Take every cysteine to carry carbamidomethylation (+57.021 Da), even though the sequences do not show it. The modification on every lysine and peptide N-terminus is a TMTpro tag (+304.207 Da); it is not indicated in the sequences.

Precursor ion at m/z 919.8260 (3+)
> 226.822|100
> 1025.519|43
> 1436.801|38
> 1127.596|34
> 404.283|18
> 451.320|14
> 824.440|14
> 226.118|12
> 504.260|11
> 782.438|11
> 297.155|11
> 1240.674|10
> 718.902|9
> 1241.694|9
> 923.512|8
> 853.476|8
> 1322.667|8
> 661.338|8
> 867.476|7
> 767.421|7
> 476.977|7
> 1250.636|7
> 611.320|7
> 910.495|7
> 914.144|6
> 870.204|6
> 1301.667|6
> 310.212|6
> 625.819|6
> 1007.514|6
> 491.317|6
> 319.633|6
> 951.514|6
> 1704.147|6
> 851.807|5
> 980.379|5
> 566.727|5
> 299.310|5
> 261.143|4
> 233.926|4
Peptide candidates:
  VSFGSQDPQAPVLGFVGGVHGLER - 99%
Mods: only the fixed ones | Monoisotopic mass: 2756.4571 Da | Mass error: -0.3 ppm | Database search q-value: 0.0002 | Source protein: Zinc carboxypeptidase-related protein (Bd2418, Q6MKH4) | Taxon: Bdellovibrio bacteriovorus | Stretches of unproven order: F3-S5, P8-Q9, P11-V12, G14-F15, G18-V19, H20-R24
Peak identities:
226.118,int. PQ
297.155,int. PQA
310.212,int. PVL
404.283,b_1
491.317,b_2
611.320,y_5
718.902,y_14 2+
767.421,y_7
782.438,b_5
824.440,y_8
910.495,b_6
914.144,parent-NH3 3+
923.512,y_9
1007.514,b_7-H2O
1025.519,b_7
1127.596,y_11
1240.674,y_12
1250.636,b_9
1436.801,y_14

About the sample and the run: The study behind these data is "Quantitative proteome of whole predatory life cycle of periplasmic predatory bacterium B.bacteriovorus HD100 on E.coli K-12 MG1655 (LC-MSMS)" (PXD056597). The material is from Bdellovibrio bacteriovorus HD100. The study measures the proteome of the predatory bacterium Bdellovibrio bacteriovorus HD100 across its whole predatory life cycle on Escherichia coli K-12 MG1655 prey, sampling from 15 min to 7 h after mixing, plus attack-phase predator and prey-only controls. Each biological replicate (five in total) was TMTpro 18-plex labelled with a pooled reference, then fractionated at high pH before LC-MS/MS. Conditions of this sample: strain: HD100 and K-12 MG1655; material: cell pellet; genotype: wild type; medium: Ca/HEPES buffer. Proteins were cut into peptides with trypsin. MS/MS acquired on Orbitrap Fusion Lumos.